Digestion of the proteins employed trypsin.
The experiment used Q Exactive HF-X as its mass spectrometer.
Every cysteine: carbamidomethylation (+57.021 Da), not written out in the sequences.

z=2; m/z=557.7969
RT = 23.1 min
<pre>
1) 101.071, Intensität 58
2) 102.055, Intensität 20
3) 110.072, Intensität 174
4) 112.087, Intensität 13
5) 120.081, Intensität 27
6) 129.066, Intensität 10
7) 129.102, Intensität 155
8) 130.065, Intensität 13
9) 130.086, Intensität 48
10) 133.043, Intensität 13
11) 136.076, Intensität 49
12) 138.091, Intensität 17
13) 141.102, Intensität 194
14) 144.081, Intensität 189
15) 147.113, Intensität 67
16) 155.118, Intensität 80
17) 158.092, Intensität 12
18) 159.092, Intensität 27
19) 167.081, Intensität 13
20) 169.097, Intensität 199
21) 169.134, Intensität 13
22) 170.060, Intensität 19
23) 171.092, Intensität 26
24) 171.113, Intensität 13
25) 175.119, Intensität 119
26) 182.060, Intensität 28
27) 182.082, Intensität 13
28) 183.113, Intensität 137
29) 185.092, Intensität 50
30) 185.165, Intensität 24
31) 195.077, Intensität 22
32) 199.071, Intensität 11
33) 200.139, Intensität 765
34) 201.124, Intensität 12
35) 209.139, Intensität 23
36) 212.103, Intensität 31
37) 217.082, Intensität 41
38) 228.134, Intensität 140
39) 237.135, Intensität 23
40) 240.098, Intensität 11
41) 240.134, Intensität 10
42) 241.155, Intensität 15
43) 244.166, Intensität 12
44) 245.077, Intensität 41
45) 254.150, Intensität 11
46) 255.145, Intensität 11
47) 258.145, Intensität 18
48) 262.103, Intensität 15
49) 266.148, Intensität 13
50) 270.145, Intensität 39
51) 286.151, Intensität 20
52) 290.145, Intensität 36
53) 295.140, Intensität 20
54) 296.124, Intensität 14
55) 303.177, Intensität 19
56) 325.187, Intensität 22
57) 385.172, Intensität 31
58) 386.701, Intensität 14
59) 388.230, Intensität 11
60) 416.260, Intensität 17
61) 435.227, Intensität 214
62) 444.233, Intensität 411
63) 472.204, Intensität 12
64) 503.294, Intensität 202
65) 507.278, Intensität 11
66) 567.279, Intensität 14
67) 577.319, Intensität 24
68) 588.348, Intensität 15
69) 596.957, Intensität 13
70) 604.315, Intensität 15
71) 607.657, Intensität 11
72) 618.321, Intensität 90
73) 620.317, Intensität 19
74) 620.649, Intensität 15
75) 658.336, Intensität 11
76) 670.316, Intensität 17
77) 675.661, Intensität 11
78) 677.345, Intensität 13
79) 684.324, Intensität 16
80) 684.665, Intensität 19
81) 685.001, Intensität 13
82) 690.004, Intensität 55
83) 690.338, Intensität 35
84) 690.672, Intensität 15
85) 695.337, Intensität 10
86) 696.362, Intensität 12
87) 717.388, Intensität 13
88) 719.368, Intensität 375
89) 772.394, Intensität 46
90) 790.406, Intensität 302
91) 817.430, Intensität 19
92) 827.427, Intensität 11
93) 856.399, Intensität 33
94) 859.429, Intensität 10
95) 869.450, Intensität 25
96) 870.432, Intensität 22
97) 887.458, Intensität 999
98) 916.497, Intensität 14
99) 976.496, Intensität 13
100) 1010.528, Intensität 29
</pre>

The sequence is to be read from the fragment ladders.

Given a precursor m/z of 557.7969 and a charge of 2+, the neutral mass equals 1113.579 Da.

y ions read from the C-terminal end; the starting point is water plus a proton (19.018):
y1 175.119: +156.101 = R
y2 303.177: +128.058 = Q
y3 416.260: +113.083 = L/I
y4 503.294: +87.034 = S
y5 618.321: +115.027 = D
y6 719.368: +101.047 = T
y7 790.406: +71.038 = A
y8 887.458: +97.052 = P
Going from the last y ion to the whole peptide (MH+): 227.13 = a mass that would fit A + R, or L/I + N, or Q + V

From the N-terminus, the b series, with one proton (1.007) as its origin:
b2 228.134: +227.127 = a mass that would fit A + R, or L/I + N, or Q + V
b3 325.187: +97.053 = P

Sequence with mass gaps: (227.127 Da)PATDSLQR. L stands for leucine or isoleucine, which have the same mass.

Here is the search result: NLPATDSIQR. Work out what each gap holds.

227.127: NL, 227.127 by calculation
Whole peptide: calculated 1113.578 Da, measured 1113.579.

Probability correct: 0.99
Assigned peaks:
m/z 175.119: y1
m/z 303.177: y2
m/z 416.260: y3
m/z 503.294: y4
m/z 618.321: y5
m/z 719.368: y6
m/z 790.406: y7
m/z 887.458: y8
m/z 444.233: y8 2+
m/z 228.134: b2
m/z 325.187: b3
m/z 158.092: y1-NH3
m/z 286.151: y2-NH3
m/z 772.394: y7-H2O
m/z 386.701: y7-H2O 2+
m/z 869.450: y8-H2O
m/z 870.432: y8-NH3
m/z 435.227: y8-H2O 2+
m/z 200.139: a2
m/z 141.102: int(PA-CO)
m/z 169.097: int(PA)
m/z 183.113: int(SI-H2O)
m/z 199.071: int(TD-H2O)
m/z 201.124: int(SI)
m/z 217.082: int(TD)
m/z 270.145: int(PAT)
m/z 385.172: int(PATD)
m/z 472.204: int(PATDS)
m/z 101.071: imm. Q
m/z 112.087: imm. R-NH3